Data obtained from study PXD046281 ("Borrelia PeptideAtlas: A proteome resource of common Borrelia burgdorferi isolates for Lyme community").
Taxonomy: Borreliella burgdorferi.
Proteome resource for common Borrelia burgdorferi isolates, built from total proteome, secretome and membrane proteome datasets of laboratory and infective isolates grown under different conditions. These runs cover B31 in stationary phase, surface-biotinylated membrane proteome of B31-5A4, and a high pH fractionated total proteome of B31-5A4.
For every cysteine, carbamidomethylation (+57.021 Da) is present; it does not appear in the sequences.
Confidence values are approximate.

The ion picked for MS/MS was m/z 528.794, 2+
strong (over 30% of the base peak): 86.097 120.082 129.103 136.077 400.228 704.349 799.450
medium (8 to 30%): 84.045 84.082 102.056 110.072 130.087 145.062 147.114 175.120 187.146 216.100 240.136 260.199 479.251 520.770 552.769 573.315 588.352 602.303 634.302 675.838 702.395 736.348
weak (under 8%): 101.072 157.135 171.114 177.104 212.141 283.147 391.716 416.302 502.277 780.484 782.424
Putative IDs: unknown
Neutral mass: 1055.573 Da